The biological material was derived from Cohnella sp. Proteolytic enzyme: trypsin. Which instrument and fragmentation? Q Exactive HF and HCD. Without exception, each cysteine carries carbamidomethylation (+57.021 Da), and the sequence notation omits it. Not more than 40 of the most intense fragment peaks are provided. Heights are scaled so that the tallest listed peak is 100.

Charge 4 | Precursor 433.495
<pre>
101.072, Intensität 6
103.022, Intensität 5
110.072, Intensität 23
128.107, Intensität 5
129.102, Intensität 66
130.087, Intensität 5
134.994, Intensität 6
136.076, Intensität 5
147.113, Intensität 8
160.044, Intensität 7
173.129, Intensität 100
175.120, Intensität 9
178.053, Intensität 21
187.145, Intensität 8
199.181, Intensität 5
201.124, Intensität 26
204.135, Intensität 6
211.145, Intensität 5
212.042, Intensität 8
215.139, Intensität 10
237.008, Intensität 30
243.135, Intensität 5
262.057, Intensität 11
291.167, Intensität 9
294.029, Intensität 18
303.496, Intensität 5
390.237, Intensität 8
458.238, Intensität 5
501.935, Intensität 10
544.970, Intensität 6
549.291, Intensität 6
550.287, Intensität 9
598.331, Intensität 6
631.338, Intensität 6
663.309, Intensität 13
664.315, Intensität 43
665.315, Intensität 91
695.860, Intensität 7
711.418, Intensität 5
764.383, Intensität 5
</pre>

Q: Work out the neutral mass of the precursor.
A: Take the m/z, subtract 1.00728, multiply what remains by 4, and you get 1729.951 Da.

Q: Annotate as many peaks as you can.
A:
* 147.113 = y1
* 204.135 = y2
* 291.167 = y3
* 390.237 = y4
* 598.331 = y6
* 711.418 = y7
* 631.338 = y12²⁺
* 695.860 = y13²⁺
* 501.935 = y14³⁺
* 129.102 = y1-H2O
* 130.087 = y1-NH3
* 211.145 = b2-NH3
* 110.072 = imm. H

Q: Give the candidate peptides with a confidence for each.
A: VKLENGHEILAHVSGK [0.99]

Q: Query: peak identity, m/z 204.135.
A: Ion: y2. m/z: 204.135. Corresponds to the last 2 residues (GK), charge 1+.

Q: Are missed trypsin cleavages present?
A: 1 left uncut: after K2.

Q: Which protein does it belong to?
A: Translation initiation factor IF-1 (infA, A0ABT6T9C3, Cohnella hashimotonis), residues 24 to 39.

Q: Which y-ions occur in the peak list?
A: y1, y2, y3, y4, y6, y7, y12, y13 and y14.